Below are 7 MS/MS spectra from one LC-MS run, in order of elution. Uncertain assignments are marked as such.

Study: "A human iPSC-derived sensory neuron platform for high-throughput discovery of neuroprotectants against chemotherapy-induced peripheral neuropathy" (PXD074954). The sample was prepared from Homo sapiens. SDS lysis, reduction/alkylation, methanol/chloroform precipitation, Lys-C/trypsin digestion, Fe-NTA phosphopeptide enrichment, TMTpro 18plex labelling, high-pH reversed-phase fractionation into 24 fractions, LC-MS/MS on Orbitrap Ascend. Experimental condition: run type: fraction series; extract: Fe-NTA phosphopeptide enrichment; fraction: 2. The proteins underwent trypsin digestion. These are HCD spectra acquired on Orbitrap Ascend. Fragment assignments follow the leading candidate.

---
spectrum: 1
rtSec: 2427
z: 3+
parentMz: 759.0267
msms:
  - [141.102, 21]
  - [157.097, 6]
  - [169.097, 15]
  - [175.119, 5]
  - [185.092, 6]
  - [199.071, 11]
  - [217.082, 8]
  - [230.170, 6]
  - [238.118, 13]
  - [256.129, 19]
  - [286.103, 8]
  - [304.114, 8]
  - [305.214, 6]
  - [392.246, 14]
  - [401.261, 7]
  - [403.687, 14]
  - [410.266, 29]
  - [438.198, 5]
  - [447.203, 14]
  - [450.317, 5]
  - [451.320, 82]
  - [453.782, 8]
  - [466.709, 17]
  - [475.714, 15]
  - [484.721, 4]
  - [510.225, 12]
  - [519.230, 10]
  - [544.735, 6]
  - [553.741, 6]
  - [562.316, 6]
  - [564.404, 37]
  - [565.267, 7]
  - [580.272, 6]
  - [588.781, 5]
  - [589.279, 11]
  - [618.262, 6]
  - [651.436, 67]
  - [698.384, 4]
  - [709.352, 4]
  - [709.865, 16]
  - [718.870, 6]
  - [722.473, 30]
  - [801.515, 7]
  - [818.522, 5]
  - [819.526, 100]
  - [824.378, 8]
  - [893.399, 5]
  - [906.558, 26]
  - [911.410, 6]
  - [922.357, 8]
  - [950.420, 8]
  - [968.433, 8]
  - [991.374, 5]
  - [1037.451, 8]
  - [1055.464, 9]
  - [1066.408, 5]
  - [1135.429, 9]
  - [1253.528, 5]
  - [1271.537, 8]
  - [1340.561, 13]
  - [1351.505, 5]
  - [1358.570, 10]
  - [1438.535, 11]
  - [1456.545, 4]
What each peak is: 451.32 [y1 +K[+304.2071]], 564.40 [y2 +L], 651.44 [y3 +S], 722.47 [y4 +A], 819.53 [y5 +P], 410.27 [y5^2], 906.56 [y6 +S], 453.78 [y6^2], 392.25 [b1 +[+304.2071]-S], 922.36 [b5], 1066.41 [b7 +SG], 1456.55 [b11], 801.52 [y5-H2O], 401.26 [y5-H2O^2], 562.32 [b3-H3PO4], 709.35 [b4-H3PO4], 824.38 [b5-H3PO4], 911.41 [b6-H3PO4], 991.37 [b6-H2O], 968.43 [b7-H3PO4], 1055.46 [b8-H3PO4], 1135.43 [b8-H2O], 1271.54 [b10-H3PO4], 1351.51 [b10-H2O], 1358.57 [b11-H3PO4], 1438.54 [b11-H2O], 141.10 [internal PA-CO], 157.10 [internal SP-CO], 169.10 [internal PA], 185.09 [internal SP], 199.07 [internal SE-H2O], 217.08 [internal SE], 238.12 [internal SPA-H2O], 256.13 [internal SPA], 286.10 [internal SSE-H2O], 304.11 [internal SSE], 305.21 [intact tag]
Match: [+304.2071]-STS[+79.9663]M[+15.9949]DSGSSESPASLK[+304.2071] (favoured); alternatively [+304.2071]-ST[+79.9663]SM[+15.9949]DSGSSESPASLK[+304.2071] (outside chance)
Precursor neutral mass: 2274.058 Da

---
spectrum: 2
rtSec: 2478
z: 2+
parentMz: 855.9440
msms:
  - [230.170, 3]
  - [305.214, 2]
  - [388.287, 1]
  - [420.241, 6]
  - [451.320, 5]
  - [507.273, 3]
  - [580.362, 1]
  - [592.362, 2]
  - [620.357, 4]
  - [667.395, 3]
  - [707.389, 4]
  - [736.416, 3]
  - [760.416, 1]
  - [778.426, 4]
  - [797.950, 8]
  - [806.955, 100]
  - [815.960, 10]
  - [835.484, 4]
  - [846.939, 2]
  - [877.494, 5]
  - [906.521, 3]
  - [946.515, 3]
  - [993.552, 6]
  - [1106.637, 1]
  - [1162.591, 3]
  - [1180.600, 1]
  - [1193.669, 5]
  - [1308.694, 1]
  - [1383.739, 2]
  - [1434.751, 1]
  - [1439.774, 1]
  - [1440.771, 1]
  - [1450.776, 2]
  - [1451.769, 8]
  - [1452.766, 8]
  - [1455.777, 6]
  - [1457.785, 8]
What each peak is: 451.32 [y1 +K[+304.2071]], 580.36 [y2 +E], 667.40 [y3 +S], 420.24 [b1 +[+304.2071]-D], 507.27 [b2 +S], 620.36 [b3 +I], 707.39 [b4 +S], 778.43 [b5 +A], 877.49 [b6 +V], 736.42 [y4-H3PO4], 835.48 [y5-H3PO4], 906.52 [y6-H3PO4], 993.55 [y7-H3PO4], 1106.64 [y8-H3PO4], 1193.67 [y9-H3PO4], 760.42 [b5-H2O], 946.52 [b7-H3PO4], 1162.59 [b9-H3PO4], 592.36 [a3], 806.96 [precursor-H3PO4^2], 846.94 [precursor-H2O^2], 305.21 [intact tag]
Match: [+304.2071]-DSISAVS[+79.9663]SEK[+304.2071] (secure)
PTMs: a TMTpro tag on the N-terminus, phosphorylation on S7 and a TMTpro tag on K10; Elemental formula: C57[13C]14H122N13[15N]4O28P; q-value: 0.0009; Precursor neutral mass: 1709.873 Da

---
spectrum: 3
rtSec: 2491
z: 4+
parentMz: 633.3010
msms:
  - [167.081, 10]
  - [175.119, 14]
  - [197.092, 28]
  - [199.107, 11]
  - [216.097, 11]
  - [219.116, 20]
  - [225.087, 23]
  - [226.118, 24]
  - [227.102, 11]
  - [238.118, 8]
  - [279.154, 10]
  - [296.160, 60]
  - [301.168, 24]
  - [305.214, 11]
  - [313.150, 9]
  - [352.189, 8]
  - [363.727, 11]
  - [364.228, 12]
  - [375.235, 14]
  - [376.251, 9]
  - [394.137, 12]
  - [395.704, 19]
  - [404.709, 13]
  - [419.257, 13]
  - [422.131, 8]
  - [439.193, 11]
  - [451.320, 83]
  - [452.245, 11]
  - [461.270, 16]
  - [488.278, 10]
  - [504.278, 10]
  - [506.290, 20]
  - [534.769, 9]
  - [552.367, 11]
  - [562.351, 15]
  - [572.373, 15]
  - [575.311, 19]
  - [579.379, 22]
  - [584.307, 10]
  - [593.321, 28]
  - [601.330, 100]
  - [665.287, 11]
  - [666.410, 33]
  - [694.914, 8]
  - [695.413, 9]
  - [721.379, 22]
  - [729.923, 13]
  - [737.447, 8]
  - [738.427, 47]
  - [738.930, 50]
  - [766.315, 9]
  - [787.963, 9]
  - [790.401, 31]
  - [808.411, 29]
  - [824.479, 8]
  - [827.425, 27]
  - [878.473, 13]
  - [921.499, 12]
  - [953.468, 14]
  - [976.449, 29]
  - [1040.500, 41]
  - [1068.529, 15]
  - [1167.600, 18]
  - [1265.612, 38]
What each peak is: 175.12 [y1 +R], 375.24 [y3 +SI], 504.28 [y4 +E], 601.33 [y5 +P], 301.17 [y5^2], 827.43 [y7 +PE], 419.26 [b1 +[+304.2071]-N], 506.29 [b2 +S], 593.32 [b3 +S], 721.38 [b4 +Q], 808.41 [b5 +S], 921.50 [b6 +L], 1068.53 [b7 +M[+15.9949]], 1167.60 [b8 +V], 584.31 [y5-NH3], 953.47 [y9-H3PO4], 1040.50 [y10-H3PO4], 1265.61 [y12-H3PO4], 488.28 [b2-H2O], 575.31 [b3-H2O], 790.40 [b5-H2O], 313.15 [internal PQS], 305.21 [intact tag]
Match: [+304.2071]-NSSQSLM[+15.9949]VPQSGS[+79.9663]PEPESIR (secure)
PTMs: a TMTpro tag on the N-terminus, oxidation on M7 and phosphorylation on S13; Elemental formula: C95[13C]7H170N27[15N]2O41PS; Precursor neutral mass: 2529.175 Da

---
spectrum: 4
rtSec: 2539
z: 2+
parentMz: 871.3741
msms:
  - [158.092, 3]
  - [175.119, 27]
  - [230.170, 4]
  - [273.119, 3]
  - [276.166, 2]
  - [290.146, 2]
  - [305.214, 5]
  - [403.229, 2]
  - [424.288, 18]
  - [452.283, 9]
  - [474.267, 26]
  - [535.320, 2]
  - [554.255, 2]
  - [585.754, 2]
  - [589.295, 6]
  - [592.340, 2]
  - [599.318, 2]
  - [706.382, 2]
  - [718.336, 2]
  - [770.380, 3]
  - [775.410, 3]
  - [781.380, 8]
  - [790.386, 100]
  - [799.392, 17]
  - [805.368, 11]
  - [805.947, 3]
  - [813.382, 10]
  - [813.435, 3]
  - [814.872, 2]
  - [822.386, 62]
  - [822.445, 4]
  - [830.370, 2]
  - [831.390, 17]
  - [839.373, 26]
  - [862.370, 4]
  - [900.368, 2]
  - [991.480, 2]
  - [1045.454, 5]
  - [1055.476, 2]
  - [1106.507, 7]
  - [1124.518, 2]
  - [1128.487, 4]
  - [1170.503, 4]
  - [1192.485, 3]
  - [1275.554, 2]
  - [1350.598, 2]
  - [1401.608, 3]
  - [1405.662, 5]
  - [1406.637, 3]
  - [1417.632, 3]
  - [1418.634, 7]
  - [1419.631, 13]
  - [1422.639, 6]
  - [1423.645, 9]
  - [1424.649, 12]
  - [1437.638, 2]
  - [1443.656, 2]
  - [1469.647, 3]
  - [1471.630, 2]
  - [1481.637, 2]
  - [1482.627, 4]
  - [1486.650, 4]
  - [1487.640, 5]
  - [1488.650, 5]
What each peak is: 175.12 [y1 +R], 290.15 [y2 +D], 403.23 [y3 +L], 474.27 [y4 +A], 589.30 [y5 +D], 718.34 [y6 +E], 805.37 [y7 +S], 452.28 [b1 +[+304.2071]-F], 599.32 [b2 +M[+15.9949]], 770.38 [b4 +GN], 158.09 [y1-NH3], 273.12 [y2-NH3], 1045.45 [y10-H3PO4], 1192.49 [y11-H3PO4], 535.32 [b2-CH4SO], 592.34 [b3-CH4SO], 706.38 [b4-CH4SO], 1055.48 [b7-H3PO4], 1170.50 [b8-H3PO4], 1469.65 [b11-H3PO4], 424.29 [a1], 822.39 [precursor-H3PO4^2], 839.37 [precursor-CH4SO^2], 862.37 [precursor-H2O^2], 305.21 [intact tag]
Match: [+304.2071]-FM[+15.9949]GNS[+79.9663]SEDALDR (probable)
PTMs: a TMTpro tag on the N-terminus, oxidation on M2 and phosphorylation on S5; Elemental formula: C62[13C]7H110N17[15N]2O29PS; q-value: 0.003; Precursor neutral mass: 1740.734 Da

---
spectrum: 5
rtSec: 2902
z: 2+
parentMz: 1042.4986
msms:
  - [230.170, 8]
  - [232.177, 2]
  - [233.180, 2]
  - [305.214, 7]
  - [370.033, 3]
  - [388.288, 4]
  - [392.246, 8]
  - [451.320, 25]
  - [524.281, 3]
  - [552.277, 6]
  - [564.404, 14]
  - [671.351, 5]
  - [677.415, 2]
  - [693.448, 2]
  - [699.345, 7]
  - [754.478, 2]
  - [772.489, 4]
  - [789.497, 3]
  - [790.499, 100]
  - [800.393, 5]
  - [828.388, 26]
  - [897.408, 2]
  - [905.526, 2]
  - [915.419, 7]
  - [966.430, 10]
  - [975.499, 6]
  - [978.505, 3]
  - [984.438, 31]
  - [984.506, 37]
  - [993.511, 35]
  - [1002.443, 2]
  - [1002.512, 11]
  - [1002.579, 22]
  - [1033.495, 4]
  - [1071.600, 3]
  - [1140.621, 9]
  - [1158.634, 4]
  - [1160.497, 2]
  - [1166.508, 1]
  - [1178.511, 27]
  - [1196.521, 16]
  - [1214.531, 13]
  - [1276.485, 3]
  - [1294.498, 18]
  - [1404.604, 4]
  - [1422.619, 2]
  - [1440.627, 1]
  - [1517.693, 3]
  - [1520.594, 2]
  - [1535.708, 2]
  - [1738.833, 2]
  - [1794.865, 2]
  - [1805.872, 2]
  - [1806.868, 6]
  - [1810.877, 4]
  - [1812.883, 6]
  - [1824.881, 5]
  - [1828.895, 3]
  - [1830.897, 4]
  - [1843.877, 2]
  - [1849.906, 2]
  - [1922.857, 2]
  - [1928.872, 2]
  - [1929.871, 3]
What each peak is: 451.32 [y1 +K[+304.2071]], 564.40 [y2 +L], 693.45 [y3 +E], 790.50 [y4 +P], 905.53 [y5 +D], 1002.58 [y6 +P], 392.25 [b1 +[+304.2071]-S], 552.28 [b2 +C[+57.0215]], 699.35 [b3 +F], 828.39 [b4 +E], 915.42 [b5 +S], 1294.50 [b8 +S[+79.9663]PD], 1520.59 [b10 +PE], 772.49 [y4-H2O], 1071.60 [y7-H3PO4], 1158.63 [y8-H3PO4], 897.41 [b5-H2O], 984.44 [b6-H3PO4], 1196.52 [b8-H3PO4], 1276.49 [b8-H2O], 1422.62 [b10-H3PO4], 1535.71 [b11-H3PO4], 524.28 [a2], 671.35 [a3], 800.39 [a4], 993.51 [precursor-H3PO4^2], 1033.50 [precursor-H2O^2], 305.21 [intact tag]
Match: [+304.2071]-SC[+57.0215]FESS[+79.9663]PDPELK[+304.2071] (secure)
PTMs: a TMTpro tag on the N-terminus, carbamidomethylation on C2, phosphorylation on S6 and a TMTpro tag on K12; Elemental formula: C75[13C]14H141N16[15N]4O32PS; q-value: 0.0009; Precursor neutral mass: 2082.983 Da

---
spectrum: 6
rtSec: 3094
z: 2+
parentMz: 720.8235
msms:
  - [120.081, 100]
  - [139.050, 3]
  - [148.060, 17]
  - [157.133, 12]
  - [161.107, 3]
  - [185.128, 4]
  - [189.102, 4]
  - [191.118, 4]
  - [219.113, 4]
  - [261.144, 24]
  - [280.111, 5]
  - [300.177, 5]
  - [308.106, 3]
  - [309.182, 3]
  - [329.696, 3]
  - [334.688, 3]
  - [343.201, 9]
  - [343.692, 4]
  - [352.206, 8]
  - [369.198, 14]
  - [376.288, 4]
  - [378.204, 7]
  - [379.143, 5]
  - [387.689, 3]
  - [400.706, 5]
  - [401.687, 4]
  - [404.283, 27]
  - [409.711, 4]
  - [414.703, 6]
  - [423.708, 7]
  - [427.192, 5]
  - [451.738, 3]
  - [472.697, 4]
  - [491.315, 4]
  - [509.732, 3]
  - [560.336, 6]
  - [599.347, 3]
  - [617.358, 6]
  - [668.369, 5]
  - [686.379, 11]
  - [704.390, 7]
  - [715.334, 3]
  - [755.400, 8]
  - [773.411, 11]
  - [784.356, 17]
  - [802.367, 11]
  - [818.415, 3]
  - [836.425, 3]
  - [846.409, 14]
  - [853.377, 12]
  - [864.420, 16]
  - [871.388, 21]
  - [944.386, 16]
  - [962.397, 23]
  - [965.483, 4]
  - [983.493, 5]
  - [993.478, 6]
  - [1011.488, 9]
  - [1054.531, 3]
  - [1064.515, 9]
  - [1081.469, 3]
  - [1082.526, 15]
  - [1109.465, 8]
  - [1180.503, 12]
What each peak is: 148.06 [y1 +E], 261.14 [y2 +L], 404.28 [b1 +[+304.2071]-V], 491.32 [b2 +S], 715.33 [b4 +S[+79.9663]G], 802.37 [b5 +S], 962.40 [b6 +C[+57.0215]], 1109.47 [b7 +F], 1180.50 [b8 +A], 560.34 [b3-H3PO4], 617.36 [b4-H3PO4], 704.39 [b5-H3PO4], 784.36 [b5-H2O], 864.42 [b6-H3PO4], 944.39 [b6-H2O], 1011.49 [b7-H3PO4], 1082.53 [b8-H3PO4], 376.29 [a1], 1081.47 [a7], 157.13 [internal AL-CO], 185.13 [internal AL], 191.12 [internal FA-CO], 219.11 [internal FA], 280.11 [internal C[+57.0215]F-CO], 308.11 [internal C[+57.0215]F], 379.14 [internal C[+57.0215]FA], 120.08 [Imm-F]
Match: [+304.2071]-VSS[+79.9663]GSC[+57.0215]FALE (probable)
PTMs: a TMTpro tag on the N-terminus, phosphorylation on S3 and carbamidomethylation on C6; Elemental formula: C52[13C]7H95N12[15N]2O23PS; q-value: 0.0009; Precursor neutral mass: 1439.632 Da

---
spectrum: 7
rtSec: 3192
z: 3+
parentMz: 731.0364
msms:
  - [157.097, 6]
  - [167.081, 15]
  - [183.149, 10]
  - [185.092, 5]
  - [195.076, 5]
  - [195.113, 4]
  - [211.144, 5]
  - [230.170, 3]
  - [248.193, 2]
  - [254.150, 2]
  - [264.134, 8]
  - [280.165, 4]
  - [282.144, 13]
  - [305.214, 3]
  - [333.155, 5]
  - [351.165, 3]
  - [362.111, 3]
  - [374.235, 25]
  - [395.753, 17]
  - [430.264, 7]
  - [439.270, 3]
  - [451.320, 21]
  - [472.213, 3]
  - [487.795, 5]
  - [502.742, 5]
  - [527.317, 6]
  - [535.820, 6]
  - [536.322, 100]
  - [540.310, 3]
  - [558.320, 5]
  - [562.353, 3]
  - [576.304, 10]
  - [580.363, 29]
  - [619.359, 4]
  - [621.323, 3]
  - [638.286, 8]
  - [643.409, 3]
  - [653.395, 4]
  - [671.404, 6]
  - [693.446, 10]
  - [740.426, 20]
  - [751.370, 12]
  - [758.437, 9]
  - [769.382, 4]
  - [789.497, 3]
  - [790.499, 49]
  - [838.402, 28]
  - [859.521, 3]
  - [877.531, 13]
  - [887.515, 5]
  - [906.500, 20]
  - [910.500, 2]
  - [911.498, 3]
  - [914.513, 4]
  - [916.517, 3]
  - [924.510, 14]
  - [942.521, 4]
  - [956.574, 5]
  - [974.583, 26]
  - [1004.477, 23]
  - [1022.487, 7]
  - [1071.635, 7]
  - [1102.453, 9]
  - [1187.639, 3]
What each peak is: 451.32 [y1 +K[+304.2071]], 580.36 [y2 +E], 693.45 [y3 +L], 790.50 [y4 +P], 395.75 [y4^2], 877.53 [y5 +S], 439.27 [y5^2], 974.58 [y6 +P], 487.80 [y6^2], 1071.64 [y7 +P], 536.32 [y7^2], 472.21 [b1 +[+304.2071]-S[+79.9663]], 769.38 [b4 +PSL], 562.35 [y2-H2O], 859.52 [y5-H2O], 430.26 [y5-H2O^2], 956.57 [y6-H2O], 527.32 [y7-H2O^2], 619.36 [y9-H3PO4^2], 558.32 [b3-H3PO4], 638.29 [b3-H2O], 671.40 [b4-H3PO4], 751.37 [b4-H2O], 758.44 [b5-H3PO4], 838.40 [b5-H2O], 1022.49 [b7-H3PO4], 1102.45 [b7-H2O], 157.10 [internal PS-CO], 167.08 [internal PS-H2O], 183.15 [internal PL-CO], 185.09 [internal PS], 195.11 [internal PP], 211.14 [internal PL], 264.13 [internal PPS-H2O], 282.14 [internal PPS], 362.11 [internal PS[+79.9663]P], 621.32 [internal PPSPLE], 305.21 [intact tag]
Match: [+304.2071]-S[+79.9663]PSLSPS[+79.9663]PPSPLEK[+304.2071] (favoured); alternatively [+304.2071]-S[+79.9663]PSLS[+79.9663]PSPPSPLEK[+304.2071] (outside chance)
Precursor neutral mass: 2190.087 Da